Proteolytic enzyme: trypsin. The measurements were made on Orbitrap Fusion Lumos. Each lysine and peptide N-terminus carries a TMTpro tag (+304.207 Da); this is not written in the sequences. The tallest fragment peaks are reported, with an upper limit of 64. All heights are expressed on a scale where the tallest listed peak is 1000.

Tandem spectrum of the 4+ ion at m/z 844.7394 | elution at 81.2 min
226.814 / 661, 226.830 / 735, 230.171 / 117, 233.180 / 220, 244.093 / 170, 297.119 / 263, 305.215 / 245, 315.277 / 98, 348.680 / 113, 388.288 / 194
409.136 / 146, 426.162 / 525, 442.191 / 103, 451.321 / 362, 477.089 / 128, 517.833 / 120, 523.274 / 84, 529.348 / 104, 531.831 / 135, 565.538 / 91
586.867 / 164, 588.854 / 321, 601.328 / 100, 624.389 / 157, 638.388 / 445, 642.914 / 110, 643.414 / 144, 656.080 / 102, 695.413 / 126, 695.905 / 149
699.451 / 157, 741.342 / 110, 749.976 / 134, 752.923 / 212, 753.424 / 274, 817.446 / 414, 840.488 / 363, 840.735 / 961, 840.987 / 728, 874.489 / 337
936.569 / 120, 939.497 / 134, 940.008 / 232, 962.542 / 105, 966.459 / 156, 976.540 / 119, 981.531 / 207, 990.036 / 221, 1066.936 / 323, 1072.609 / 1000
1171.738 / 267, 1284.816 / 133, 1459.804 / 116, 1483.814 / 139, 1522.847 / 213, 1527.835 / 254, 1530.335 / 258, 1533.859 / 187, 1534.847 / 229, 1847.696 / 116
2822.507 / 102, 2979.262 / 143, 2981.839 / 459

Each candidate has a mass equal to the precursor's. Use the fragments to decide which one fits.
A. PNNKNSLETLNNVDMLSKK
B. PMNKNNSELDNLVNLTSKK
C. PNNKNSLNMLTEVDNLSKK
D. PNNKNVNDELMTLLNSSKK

Answer: D

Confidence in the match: confident
Fragment assignments: y1 (451.32), y4²⁺ (529.35), y5 (1171.74), y6 (1284.82), y6²⁺ (642.91), y7²⁺ (699.45), y8²⁺ (749.98), y11²⁺ (936.57), b4²⁺ (531.83), b5²⁺ (588.85), b6²⁺ (638.39), b7²⁺ (695.41), b8²⁺ (752.92), b9²⁺ (817.45), b11²⁺ (939.50), b12²⁺ (990.04), b12-NH3²⁺ (981.53), precursor-NH3⁴⁺ (840.49), cleaved tag (305.22), y6²⁺ iso1 (643.41), b8²⁺ iso1 (753.42), precursor-NH3⁴⁺ iso1 (840.74), precursor-NH3⁴⁺ iso2 (840.99)